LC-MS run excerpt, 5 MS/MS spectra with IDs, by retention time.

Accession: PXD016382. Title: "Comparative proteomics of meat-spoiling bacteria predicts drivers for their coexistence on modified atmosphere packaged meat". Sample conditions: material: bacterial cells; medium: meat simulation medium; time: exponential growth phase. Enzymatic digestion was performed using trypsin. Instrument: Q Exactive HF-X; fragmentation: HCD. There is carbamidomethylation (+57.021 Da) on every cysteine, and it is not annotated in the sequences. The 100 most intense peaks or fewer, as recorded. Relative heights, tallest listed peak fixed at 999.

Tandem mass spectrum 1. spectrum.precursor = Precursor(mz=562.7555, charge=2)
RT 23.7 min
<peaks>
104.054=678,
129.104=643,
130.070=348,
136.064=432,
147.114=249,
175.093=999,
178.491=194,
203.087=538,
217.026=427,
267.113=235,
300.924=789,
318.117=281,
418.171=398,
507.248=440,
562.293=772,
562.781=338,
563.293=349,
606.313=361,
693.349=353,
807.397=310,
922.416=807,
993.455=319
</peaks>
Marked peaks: 147.114 (y(1) +K), 507.248 (y(5)), 606.313 (y(6) +V), 693.349 (y(7) +S), 807.397 (y(8) +N), 922.416 (y(9) +D), 993.455 (y(10) +A), 203.087 (b(2) +MA), 318.117 (b(3) +D), 129.104 (y(1)-H2O), 175.093 (a(2)), 104.054 (imm(M))
Match: MADNSVSDASK (99%)
Precursor error: +13.2 ppm; Explained intensity: 58%; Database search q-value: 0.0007; Protein: Aldo/keto reductase (RAK27_00515, A0AAW9JP74); Measured neutral mass: 1123.496 Da

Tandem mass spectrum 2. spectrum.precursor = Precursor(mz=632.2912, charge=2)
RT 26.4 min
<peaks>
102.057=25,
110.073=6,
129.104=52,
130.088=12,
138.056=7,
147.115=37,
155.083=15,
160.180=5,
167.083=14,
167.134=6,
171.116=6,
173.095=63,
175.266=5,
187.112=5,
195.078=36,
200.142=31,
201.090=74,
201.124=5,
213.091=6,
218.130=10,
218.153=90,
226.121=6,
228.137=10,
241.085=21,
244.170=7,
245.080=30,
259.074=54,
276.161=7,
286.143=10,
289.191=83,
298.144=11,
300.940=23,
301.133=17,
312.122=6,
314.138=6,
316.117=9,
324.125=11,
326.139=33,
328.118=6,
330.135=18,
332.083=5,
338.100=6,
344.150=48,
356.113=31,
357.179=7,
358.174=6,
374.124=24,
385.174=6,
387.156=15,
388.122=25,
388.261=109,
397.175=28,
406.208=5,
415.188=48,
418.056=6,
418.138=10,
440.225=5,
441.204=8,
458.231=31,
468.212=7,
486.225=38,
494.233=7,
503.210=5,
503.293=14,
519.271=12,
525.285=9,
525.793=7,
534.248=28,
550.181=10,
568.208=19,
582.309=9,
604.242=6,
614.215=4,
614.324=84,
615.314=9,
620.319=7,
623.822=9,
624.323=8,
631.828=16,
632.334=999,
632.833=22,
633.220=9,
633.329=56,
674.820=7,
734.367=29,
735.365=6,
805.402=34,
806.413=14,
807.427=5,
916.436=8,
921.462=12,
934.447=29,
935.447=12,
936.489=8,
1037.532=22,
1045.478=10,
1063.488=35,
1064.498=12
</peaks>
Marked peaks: 147.115 (y(1) +K), 276.161 (y(2) +E), 534.248 (y(4) +EE), 734.367 (y(6) +TV), 805.402 (y(7) +A), 934.447 (y(8) +E), 1063.488 (y(9) +E), 201.090 (b(2) +AE), 330.135 (b(3) +E), 129.104 (y(1)-H2O), 130.088 (y(1)-NH3), 615.314 (y(5)-H2O), 916.436 (y(8)-H2O), 1045.478 (y(9)-H2O), 312.122 (b(3)-H2O), 173.095 (a(2)), 102.057 (imm(E)), 735.365 (y(6)+i), 935.447 (y(8)+i), 1064.498 (y(9)+i)
Match: AEEEATVEEEK (99%)
Precursor error: +13.0 ppm; Explained intensity: 17%; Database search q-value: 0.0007; Protein: ATP-dependent zinc metalloprotease FtsH (ftsH, A0AAW9K6C1); Measured neutral mass: 1262.568 Da

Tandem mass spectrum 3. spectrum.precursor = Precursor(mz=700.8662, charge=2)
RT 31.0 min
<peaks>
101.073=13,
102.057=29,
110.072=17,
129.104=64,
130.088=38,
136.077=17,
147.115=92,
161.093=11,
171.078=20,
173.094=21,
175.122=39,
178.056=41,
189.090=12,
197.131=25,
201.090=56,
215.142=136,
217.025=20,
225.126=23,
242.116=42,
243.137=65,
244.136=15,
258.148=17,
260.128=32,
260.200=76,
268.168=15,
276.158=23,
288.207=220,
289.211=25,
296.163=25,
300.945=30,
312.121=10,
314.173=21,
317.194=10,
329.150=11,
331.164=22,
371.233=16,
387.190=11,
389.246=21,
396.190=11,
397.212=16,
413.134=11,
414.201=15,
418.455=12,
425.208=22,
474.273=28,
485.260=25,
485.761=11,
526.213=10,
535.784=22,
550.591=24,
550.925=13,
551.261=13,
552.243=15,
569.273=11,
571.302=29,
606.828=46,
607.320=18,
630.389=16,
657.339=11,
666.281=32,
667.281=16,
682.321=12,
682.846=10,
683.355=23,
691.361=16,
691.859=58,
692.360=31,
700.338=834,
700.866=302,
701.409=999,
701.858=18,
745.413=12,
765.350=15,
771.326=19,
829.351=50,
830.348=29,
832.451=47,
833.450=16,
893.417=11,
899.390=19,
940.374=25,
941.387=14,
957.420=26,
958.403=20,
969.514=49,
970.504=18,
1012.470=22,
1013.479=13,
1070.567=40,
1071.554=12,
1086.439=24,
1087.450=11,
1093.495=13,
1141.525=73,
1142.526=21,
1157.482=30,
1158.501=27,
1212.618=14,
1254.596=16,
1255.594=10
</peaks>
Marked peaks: 147.115 (y(1) +K), 260.200 (y(2) +I), 389.246 (y(3) +E), 630.389 (y(5) +QL), 745.413 (y(6) +D), 832.451 (y(7) +S), 969.514 (y(8) +H), 485.260 (y(8)^2), 1070.567 (y(9) +T), 535.784 (y(9)^2), 571.302 (y(10)^2 +A), 1212.618 (y(11) +A), 606.828 (y(11)^2), 657.339 (y(12)^2 +T), 189.090 (b(2) +ST), 260.128 (b(3) +A), 331.164 (b(4) +A), 569.273 (b(6) +TH), 771.326 (b(8) +SD), 899.390 (b(9) +Q), 1012.470 (b(10) +L), 1141.525 (b(11) +E), 1254.596 (b(12) +I), 129.104 (y(1)-H2O), 130.088 (y(1)-NH3), 371.233 (y(3)-H2O), 171.078 (b(2)-H2O), 242.116 (b(3)-H2O), 414.201 (b(5)-H2O), 551.261 (b(6)-H2O), 161.093 (a(2)), 691.859 (precursor-H2O^2), 700.866 (precursor^2), 101.073 (imm(Q)), 102.057 (imm(E)), 110.072 (imm(H)), 485.761 (y(8)^2+i), 692.360 (precursor-H2O^2+i), 833.450 (y(7)+i), 1013.479 (b(10)+i), 1142.526 (b(11)+i), 1255.594 (b(12)+i)
Match: STAATHSDQLEIK (99%)
Precursor error: +16.8 ppm; Explained intensity: 30%; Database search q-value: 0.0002; Protein: Phage tail family protein (RAK27_06030, A0AAW9K114); Measured neutral mass: 1399.718 Da
Another precursor seems to contribute: ELAEQYNM(+15.99)EEK, 2+, precursor 700.32. Ions: 243.137 (b(2)), 276.158 (y(2)), 314.173 (b(3)), 552.243 (y(4)), 666.281 (y(5)), 829.351 (y(6))

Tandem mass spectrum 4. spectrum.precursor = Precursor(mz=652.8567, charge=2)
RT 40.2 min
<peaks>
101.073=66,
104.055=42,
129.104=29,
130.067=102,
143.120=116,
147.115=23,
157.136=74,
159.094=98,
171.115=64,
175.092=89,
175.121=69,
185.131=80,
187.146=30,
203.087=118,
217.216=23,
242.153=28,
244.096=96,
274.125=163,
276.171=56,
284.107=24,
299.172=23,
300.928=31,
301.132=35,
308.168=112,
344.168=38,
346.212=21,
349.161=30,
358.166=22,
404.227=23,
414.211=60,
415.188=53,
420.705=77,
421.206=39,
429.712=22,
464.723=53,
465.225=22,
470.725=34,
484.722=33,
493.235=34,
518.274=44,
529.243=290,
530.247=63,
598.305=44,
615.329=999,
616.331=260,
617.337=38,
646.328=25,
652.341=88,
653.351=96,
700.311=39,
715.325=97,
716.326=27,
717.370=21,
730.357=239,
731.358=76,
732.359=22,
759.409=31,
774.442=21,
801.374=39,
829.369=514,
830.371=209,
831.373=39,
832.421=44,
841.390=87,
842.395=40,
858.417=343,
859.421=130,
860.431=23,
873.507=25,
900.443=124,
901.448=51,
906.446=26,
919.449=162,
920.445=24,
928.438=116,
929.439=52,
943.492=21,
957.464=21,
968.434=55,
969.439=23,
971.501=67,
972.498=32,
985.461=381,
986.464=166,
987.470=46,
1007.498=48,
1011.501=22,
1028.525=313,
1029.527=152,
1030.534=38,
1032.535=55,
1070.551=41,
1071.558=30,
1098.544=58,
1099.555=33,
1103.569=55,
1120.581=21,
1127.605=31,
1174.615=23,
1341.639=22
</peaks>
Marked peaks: 147.115 (y(1) +K), 646.328 (y(5)), 759.409 (y(6) +L), 906.446 (y(7) +M(+15.99)), 1007.498 (y(8) +T), 1120.581 (y(9) +L), 185.131 (b(2) +IA), 129.104 (y(1)-H2O), 943.492 (y(8)-CH4SO), 157.136 (a(2)), 101.073 (imm(Q)), 104.055 (imm(M))
Match: IALTM(+15.99)LNQEQK (90%)
Precursor error: +14.0 ppm; Explained intensity: 6%; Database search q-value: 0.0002; Protein: Tex family protein (RAK27_02240, A0AAW9K2F2); Measured neutral mass: 1303.699 Da
Another precursor seems to contribute: MAALSDEELQAK, 2+, precursor 653.33. Ions: 203.087 (b(2)), 274.125 (b(3)), 346.212 (y(3)), 832.421 (y(7)), 919.449 (y(8)), 1032.535 (y(9)), 1103.569 (y(10)), 1174.615 (y(11))

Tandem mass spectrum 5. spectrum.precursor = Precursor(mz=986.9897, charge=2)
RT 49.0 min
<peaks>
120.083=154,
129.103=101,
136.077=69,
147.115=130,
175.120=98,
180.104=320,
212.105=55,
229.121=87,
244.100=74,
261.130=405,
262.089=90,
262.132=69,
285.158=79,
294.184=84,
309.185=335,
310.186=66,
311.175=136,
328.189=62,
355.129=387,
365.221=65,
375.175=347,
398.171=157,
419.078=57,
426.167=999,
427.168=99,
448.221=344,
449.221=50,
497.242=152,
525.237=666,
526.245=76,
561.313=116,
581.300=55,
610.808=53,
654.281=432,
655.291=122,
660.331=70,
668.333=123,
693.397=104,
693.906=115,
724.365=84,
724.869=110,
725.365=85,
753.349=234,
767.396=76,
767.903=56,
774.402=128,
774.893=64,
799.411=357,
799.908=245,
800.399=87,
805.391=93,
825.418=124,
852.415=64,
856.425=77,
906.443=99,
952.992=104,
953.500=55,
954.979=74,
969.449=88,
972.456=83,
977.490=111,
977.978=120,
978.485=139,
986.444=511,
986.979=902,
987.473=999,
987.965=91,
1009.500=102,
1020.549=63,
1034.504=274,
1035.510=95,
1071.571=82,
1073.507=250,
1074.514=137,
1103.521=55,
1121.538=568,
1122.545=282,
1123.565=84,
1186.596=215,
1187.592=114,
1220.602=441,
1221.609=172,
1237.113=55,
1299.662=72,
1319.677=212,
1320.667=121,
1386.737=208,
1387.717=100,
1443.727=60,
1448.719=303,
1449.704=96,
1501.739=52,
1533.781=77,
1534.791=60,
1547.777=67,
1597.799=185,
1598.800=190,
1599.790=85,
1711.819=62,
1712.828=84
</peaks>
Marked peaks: 147.115 (y(1) +K), 294.184 (y(2) +F), 365.221 (y(3) +A), 581.300 (y(5) +SE), 668.333 (y(6) +S), 805.391 (y(7) +H), 906.443 (y(8) +T), 977.490 (y(9) +A), 1034.504 (y(10) +G), 1121.538 (y(11) +S), 1220.602 (y(12) +V), 610.808 (y(12)^2), 1319.677 (y(13) +V), 660.331 (y(13)^2), 1448.719 (y(14) +E), 724.869 (y(14)^2), 1547.777 (y(15) +V), 774.402 (y(15)^2), 355.129 (b(4)), 426.167 (b(5) +A), 525.237 (b(6) +V), 654.281 (b(7) +E), 753.349 (b(8) +V), 852.415 (b(9) +V), 129.103 (y(1)-H2O), 1103.521 (y(11)-H2O), 398.171 (a(5)), 497.242 (a(6)), 977.978 (precursor-H2O^2), 986.979 (precursor^2), 229.121 (internal VE), 328.189 (internal VEV), 120.083 (imm(F)), 427.168 (b(5)+i), 725.365 (y(14)^2+i), 978.485 (precursor-H2O^2+i), 987.473 (precursor^2+i), 1035.510 (y(10)+i), 1122.545 (y(11)+i), 1221.609 (y(12)+i)
Match: (-17.03)-QDAGAVEVVSGATHSSEAFK (90%)
Precursor error: +24.0 ppm; Explained intensity: 55%; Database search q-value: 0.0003; Protein: Extracellular electron transfer flavoprotein PplA (pplA, A0AAW9K6Z1); Measured neutral mass: 1971.965 Da
Another precursor seems to contribute: IM(+15.99)NPGGSIITM(+15.99)TYIGSER, 2+, precursor 986.49. Ions: 175.120 (y(1)), 261.130 (b(2)), 375.175 (b(3)), 448.221 (y(4)), 825.418 (y(7)), 972.456 (y(8)), 1073.507 (y(9)), 1186.596 (y(10)), 1443.727 (y(13)), 1597.799 (y(15))